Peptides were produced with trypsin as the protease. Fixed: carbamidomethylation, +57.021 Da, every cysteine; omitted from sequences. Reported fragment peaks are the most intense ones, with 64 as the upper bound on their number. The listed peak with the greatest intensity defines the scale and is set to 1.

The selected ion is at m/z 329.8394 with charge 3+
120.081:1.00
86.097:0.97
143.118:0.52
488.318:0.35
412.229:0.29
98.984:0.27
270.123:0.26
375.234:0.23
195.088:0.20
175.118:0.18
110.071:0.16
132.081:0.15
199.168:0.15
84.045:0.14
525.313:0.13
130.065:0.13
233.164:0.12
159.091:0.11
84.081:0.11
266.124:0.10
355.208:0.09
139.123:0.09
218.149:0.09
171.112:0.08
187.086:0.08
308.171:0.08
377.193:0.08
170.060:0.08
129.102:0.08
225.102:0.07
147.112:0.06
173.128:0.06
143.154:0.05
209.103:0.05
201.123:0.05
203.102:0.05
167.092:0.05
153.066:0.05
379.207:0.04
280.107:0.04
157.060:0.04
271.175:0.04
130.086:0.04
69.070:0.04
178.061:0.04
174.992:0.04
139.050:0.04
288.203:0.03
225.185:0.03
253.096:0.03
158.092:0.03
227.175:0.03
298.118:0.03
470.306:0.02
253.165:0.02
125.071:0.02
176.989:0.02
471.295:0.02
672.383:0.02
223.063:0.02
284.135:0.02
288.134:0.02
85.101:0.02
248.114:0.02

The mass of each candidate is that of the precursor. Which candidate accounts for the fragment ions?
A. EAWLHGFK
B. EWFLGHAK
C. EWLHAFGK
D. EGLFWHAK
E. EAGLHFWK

Option B, EWFLGHAK.

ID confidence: 99%
Fragment matches: 84.045 [imm(E-H2O)] | 84.081 [imm(K-NH3)] | 86.097 [imm(L/I)] | 110.071 [imm(H)] | 120.081 [imm(F)] | 129.102 [y1-H2O] | 130.086 [y1-NH3] | 143.118 [LG-CO internal] | 147.112 [y1] | 159.091 [imm(W)] | 167.092 [GH-CO internal] | 171.112 [LG internal] | 195.088 [GH internal] | 201.123 [y2-NH3] | 209.103 [HA internal] | 218.149 [y2] | 266.124 [GHA internal] | 288.134 [a2] | 298.118 [b2-H2O] | 308.171 [LGH internal] | 355.208 [y3] | 379.207 [LGHA internal] | 412.229 [y4] | 525.313 [y5] | 672.383 [y6]